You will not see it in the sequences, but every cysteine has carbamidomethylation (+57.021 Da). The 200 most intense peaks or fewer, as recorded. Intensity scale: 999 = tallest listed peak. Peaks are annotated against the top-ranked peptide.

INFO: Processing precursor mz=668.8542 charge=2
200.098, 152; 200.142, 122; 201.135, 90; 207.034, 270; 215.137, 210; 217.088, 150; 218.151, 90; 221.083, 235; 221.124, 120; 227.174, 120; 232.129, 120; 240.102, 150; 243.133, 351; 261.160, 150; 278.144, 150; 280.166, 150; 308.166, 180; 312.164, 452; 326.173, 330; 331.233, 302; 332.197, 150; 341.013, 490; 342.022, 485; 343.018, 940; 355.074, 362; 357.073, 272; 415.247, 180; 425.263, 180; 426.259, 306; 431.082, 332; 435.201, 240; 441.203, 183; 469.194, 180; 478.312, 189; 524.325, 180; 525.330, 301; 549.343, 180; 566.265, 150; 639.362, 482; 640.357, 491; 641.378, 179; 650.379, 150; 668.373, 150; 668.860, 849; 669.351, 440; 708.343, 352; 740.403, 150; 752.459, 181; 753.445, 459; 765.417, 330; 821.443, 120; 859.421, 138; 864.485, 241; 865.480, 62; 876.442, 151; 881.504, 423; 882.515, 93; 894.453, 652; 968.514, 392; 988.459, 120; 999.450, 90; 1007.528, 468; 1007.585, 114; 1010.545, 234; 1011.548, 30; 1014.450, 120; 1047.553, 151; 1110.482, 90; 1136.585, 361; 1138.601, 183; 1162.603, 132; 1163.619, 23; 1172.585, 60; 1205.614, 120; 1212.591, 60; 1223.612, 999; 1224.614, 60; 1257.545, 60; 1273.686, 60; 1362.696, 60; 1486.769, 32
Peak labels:
m/z 218.151: y2 +AK
m/z 331.233: y3 +L
m/z 478.312: y4 +F
m/z 549.343: y5 +A
m/z 650.379: y6 +T
m/z 765.417: y7 +D
m/z 894.453: y8 +E
m/z 1007.528: y9 +I
m/z 1136.585: y10 +E
m/z 1223.612: y11 +S
m/z 859.421: b8
m/z 876.442: y8-H2O
m/z 1205.614: y11-H2O
m/z 988.459: b9-H2O
m/z 1172.585: b11-H2O
m/z 332.197: internal-AFL
m/z 1224.614: y11 M+1
Leading candidate: ISEIEDTAFLAK (very strong, 99%)
Modifications: none
Calculated mass: 1335.6922 Da
Mass error: +1.2 ppm
Matched intensity: 23%
Cleavages seen: 10 of 11
Protein: Erlin-1 (A0A8C7VF43)
Species: Oncorhynchus mykiss
Observed mass: 1335.694 Da
Order not fixed by the main ion series: A11-K12

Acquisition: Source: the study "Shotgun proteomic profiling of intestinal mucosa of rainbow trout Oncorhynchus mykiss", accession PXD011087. The sample was prepared from Oncorhynchus mykiss. Sample conditions: material: posterior intestinal mucosa; treatment: Yersinia ruckeri biotype 1 (CSF007-82) bath exposure; time: 3 days post exposure; extract: FASP tryptic digest. Proteolytic enzyme: trypsin. MS used: TripleTOF 5600.